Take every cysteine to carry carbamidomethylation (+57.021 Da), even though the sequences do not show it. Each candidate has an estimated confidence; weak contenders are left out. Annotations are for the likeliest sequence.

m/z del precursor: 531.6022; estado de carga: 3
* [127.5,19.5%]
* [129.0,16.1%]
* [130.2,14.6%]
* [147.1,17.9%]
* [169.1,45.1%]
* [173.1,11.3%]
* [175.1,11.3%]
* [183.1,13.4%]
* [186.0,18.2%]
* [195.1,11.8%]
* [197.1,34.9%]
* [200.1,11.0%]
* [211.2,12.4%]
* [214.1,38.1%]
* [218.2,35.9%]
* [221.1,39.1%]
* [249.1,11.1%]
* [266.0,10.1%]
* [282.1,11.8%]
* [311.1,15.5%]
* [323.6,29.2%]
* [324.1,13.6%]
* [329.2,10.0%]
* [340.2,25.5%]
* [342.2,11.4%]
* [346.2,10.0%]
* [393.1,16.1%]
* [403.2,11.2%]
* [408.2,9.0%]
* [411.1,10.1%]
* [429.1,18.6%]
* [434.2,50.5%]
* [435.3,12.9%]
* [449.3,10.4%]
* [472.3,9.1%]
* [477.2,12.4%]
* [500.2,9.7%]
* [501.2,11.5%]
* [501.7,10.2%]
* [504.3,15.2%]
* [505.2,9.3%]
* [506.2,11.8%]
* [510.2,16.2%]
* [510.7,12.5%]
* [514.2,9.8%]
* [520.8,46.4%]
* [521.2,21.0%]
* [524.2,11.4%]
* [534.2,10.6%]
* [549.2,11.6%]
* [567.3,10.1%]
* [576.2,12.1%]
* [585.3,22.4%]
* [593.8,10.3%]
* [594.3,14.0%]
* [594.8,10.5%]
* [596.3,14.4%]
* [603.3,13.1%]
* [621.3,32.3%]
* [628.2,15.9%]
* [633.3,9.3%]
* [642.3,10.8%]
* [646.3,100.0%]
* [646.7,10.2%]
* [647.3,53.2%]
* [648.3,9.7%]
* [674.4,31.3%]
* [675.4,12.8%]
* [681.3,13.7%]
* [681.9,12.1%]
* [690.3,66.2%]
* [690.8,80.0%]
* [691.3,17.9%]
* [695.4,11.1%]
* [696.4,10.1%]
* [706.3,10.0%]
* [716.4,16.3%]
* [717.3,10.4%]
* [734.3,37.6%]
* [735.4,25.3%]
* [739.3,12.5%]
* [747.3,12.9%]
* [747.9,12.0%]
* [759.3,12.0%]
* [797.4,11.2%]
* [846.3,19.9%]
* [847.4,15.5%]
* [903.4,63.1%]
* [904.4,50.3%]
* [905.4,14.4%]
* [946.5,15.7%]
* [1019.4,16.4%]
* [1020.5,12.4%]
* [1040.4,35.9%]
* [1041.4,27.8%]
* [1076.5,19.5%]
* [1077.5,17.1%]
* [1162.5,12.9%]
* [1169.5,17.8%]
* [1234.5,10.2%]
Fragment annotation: 646.3 y6 | 690.8 y13^2 | 903.4 y9 | 434.2 y4 | 520.8 y10^2 | 214.1 b2 | 218.2 y2 | 1040.4 y10 | 197.1 b2-NH3 | 1041.4 y10 M+1 | 585.3 y11^2 | 846.3 y8 | 186.0 a2 | 147.1 y1 | 1169.5 y11 | 129.0 y1-H2O | 628.2 y6-H2O | 311.1 b3 | 435.3 y4 M+1 | 747.3 b7 or y14^2 | 759.3 y7 | 549.2 y5 | 200.1 y2-H2O
Interpretation: VNPLEHGSLPDSEAK
Chance of being right: 99%
Molecular formula: C68H109N19O25
Precursor error: +0.4 ppm
Share of listed intensity explained: 36%
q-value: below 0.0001
Protein: Serine acetyltransferase (Tery_3017, Q110A2)
Position in protein: 175-189
Protein's organism: Trichodesmium erythraeum

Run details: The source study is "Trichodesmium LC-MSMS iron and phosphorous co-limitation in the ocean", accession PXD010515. Origin (species): Trichodesmium erythraeum IMS101. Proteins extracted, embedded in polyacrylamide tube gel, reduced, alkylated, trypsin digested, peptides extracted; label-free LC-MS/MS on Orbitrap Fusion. The sample: strain: IMS101. The sample was digested using trypsin. Data acquired on Orbitrap Fusion. Fragment masses are of low resolution, good to about 0.5 m/z.